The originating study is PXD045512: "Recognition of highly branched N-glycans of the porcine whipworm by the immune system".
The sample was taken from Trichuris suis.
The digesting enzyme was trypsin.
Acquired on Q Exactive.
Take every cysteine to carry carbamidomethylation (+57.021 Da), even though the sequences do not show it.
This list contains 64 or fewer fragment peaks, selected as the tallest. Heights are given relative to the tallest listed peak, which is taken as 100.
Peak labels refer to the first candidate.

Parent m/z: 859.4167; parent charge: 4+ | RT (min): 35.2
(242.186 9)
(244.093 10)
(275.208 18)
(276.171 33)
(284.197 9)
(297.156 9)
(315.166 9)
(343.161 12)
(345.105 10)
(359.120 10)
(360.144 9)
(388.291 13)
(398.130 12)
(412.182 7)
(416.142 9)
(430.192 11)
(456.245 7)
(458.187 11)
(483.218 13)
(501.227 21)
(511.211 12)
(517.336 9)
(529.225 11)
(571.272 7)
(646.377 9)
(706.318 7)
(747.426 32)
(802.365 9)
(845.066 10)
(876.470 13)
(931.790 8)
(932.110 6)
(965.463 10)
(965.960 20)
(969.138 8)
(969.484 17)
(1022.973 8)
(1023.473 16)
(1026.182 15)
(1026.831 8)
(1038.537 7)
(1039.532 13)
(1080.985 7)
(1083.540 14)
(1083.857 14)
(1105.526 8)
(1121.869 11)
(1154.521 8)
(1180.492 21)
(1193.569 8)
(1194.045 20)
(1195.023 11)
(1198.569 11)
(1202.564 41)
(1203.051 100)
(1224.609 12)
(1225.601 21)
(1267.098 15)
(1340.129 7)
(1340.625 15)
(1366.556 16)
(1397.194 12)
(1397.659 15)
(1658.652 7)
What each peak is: internal LK 242.19, b3 244.09, y2 275.21, internal FK 276.17, internal GII 284.20, internal GDGI 343.16, internal DGDG 345.11, b4 359.12, internal Q(deam)TE 360.14, y3 388.29, b5-H2O 398.13, b5 416.14, b6-H2O 511.21, y4 517.34, b6 529.23, y5 646.38, y6 747.43, y20+++ 802.37, y21+++ 845.07, y7 876.47, y23+++ 931.79, b18-H2O++ 965.46, y16++ 965.96, y24+++ 969.48, y17++ 1023.47, y26+++ 1026.18, y8 1039.53, y18++ 1080.99, y28+++ 1083.54, b20++ 1105.53, y29+++ 1121.87, y19++ 1154.52, y20-H2O++ 1194.05, b22++ 1198.57, y20++ 1203.05, y10 1225.60, y21++ 1267.10, y11 1340.63
Call: ADGDGIILFKPFDDGRETFDGEYQ(deam)TEELKK (99%)
PTMs: deamidation on Q24; Molecular formula: C153H228N36O54; Calculated mass: 3433.6202 Da; Share of listed intensity explained: 66%; Backbone bonds with an ion: 22 of 29; Protein match: Protein disulfide-isomerase (M513_06612, A0A085N2H7); Residues: 194-223; Measured neutral mass: 3433.638 Da; Order not shown by the fragments: L8-F9, G15-F19, G21-E22